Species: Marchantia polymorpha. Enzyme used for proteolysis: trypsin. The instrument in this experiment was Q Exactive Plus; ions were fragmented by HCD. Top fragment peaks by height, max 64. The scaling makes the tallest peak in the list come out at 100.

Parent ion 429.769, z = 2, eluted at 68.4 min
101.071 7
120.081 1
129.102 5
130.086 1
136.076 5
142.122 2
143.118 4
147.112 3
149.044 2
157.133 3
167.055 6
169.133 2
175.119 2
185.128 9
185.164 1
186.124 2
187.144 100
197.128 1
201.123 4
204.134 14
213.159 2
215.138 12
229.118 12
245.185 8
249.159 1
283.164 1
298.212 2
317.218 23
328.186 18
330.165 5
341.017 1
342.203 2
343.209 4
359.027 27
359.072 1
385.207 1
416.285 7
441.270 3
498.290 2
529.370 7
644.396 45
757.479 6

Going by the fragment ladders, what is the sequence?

The neutral mass of the precursor (m/z 429.769, 2+) is 857.523 Da.

y-ion ladder, read starting at the C-terminus, from H2O plus a proton (19.018):
y1 147.112: +128.094 = K
y2 204.134: +57.022 = G
y3 317.218: +113.084 = L/I
y4 416.285: +99.067 = V
y5 529.370: +113.085 = L/I
y6 644.396: +115.026 = D
y7 757.479: +113.083 = L/I
How far from the last y ion to MH+? 101.05 = T

We read the b series from the N-terminus, starting from a proton (1.007):
b2 215.138: +214.131 = a gap that fits L/I + T (order open)
b3 330.165: +115.027 = D

The assignment is TLDLVLGK, and calculation gives its mass as 857.522 Da. Caveat: nothing in these steps tells L from I.

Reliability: 0.99
Ion assignments: y1 = 147.112, y2 = 204.134, y3 = 317.218, y4 = 416.285, y5 = 529.370, y6 = 644.396, y7 = 757.479, b2 = 215.138, b3 = 330.165, y1-H2O = 129.102, y1-NH3 = 130.086, y2-H2O = 186.124, b2-H2O = 197.128, a2 = 187.144, LV-CO internal = 185.164, LD-CO internal = 201.123, LV internal = 213.159, LD internal = 229.118, DLV internal = 328.186, LDL internal = 342.203, LDLV internal = 441.270